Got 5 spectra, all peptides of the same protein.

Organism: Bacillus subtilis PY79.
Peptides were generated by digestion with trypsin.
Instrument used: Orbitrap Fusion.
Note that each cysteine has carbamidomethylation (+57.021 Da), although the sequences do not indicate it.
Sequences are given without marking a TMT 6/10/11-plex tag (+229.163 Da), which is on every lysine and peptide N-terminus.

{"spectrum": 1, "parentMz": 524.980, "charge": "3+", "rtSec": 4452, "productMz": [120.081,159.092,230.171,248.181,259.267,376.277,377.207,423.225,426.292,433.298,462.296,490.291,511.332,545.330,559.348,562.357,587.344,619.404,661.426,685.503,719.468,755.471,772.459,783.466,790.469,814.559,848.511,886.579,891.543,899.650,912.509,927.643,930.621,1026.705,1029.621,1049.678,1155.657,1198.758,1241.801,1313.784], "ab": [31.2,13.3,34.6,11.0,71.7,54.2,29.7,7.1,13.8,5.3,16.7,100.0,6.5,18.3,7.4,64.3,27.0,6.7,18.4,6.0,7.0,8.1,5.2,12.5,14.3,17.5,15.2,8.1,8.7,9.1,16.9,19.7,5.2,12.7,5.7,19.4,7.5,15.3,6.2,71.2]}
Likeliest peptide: M(+15.99)LPPVEVWK, 99%
Matched peaks:
376.277 → y1
562.357 → y2
661.426 → y3
790.469 → y4
377.207 → b1
490.291 → b2
587.344 → b3
783.466 → b5
912.509 → b6
545.330 → y2-NH3
772.459 → y4-H2O
426.292 → b2-CH4SO
719.468 → b5-CH4SO
848.511 → b6-CH4SO
462.296 → a2
559.348 → a3
755.471 → a5
423.225 → int(PPVE)
159.092 → immonium W
230.171 → cleaved tag

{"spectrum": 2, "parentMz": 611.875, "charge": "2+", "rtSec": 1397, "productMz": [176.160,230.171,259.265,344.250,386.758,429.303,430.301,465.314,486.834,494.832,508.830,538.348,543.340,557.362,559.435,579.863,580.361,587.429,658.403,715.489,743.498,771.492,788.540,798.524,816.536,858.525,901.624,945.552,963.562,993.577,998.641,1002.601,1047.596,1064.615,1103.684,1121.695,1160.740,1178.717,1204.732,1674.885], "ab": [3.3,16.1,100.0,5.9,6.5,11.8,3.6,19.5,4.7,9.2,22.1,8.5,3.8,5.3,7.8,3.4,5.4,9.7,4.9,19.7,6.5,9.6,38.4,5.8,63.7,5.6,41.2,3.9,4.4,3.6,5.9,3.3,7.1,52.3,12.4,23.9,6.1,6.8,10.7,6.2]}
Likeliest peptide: KQTISST, 99%
Matched peaks:
587.429 → b1
715.489 → b2
816.536 → b3
465.314 → b4++
508.830 → b5++
1103.684 → b6
798.524 → b3-H2O
998.641 → b5-H2O
543.340 → b6-H2O++
559.435 → a1
788.540 → a3
230.171 → cleaved tag

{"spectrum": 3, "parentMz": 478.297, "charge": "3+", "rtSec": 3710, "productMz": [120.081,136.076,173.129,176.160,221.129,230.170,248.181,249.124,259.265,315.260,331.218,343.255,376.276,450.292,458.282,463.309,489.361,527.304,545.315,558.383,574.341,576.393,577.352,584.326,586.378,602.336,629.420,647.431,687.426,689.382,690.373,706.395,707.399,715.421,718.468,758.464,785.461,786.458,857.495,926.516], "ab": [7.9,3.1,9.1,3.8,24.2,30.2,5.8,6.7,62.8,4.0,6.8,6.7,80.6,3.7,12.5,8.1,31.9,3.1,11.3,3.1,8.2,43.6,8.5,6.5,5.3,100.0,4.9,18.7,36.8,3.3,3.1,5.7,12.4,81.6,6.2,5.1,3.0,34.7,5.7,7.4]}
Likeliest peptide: IDSGLAASLK, 99%
Matched peaks:
376.276 → y1
489.361 → y2
576.393 → y3
647.431 → y4
718.468 → y5
343.255 → b1
458.282 → b2
545.315 → b3
602.336 → b4
715.421 → b5
786.458 → b6
857.495 → b7
558.383 → y3-H2O
629.420 → y4-H2O
527.304 → b3-H2O
584.326 → b4-H2O
926.516 → b8-H2O
315.260 → a1
574.341 → a4
687.426 → a5
758.464 → a6
230.170 → cleaved tag

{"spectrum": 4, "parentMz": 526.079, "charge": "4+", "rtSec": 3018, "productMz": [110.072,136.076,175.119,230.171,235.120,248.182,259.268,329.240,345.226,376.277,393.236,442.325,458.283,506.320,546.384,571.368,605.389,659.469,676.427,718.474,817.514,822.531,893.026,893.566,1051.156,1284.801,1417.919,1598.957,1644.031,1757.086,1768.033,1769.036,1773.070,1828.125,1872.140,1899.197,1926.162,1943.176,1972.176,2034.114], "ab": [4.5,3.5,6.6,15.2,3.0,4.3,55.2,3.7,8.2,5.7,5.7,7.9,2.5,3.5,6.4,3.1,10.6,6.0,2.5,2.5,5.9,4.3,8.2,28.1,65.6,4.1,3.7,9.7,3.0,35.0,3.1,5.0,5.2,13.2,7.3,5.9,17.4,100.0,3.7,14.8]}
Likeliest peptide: VELIKQDKDAVR, 99%
Matched peaks:
175.119 → y1
345.226 → y3
817.514 → y5
1644.031 → y10
1773.070 → y11
329.240 → b1
458.283 → b2
571.368 → b3
1284.801 → b7
1757.086 → b9
1828.125 → b10
1051.156 → precursor++
230.171 → cleaved tag

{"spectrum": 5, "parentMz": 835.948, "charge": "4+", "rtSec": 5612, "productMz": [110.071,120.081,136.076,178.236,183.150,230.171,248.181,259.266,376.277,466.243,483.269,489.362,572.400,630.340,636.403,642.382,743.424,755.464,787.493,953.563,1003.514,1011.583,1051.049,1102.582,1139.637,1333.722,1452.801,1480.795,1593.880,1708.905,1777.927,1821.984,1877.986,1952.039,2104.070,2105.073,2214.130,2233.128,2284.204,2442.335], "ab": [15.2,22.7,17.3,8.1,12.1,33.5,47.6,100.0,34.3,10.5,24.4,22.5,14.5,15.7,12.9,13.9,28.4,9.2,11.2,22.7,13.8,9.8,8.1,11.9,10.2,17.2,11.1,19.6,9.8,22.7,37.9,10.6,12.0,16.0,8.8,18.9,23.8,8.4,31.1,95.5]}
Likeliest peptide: GAGNLLGAQQHGFIDSVGFDLYSQM(+15.99)LK, 90%
Matched peaks:
376.277 → y1
489.362 → y2
636.403 → y3
642.382 → b5
755.464 → b6
1011.583 → b9
1139.637 → b10
1333.722 → b12
1480.795 → b13
1593.880 → b14
1708.905 → b15
1952.039 → b18
2214.130 → b20
572.400 → y3-CH4SO
787.493 → y5-CH4SO
630.340 → b11-NH3++
1777.927 → b16-H2O
1877.986 → b17-NH3
1452.801 → a13
110.071 → immonium H
120.081 → immonium F
136.076 → immonium Y
230.171 → cleaved tag

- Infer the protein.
  Transcription-repair-coupling factor (mfd, P37474).

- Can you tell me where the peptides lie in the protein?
  MLPPVEVWK (128-136), IDSGLAASLK (243-252), GAGNLLGAQQHGFIDSVGFDLYSQMLK (977-1003), VELIKQDKDAVR (1094-1105), KQTISST (1171-1177).

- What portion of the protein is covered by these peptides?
  6% coverage, from 65 of 1177 residues.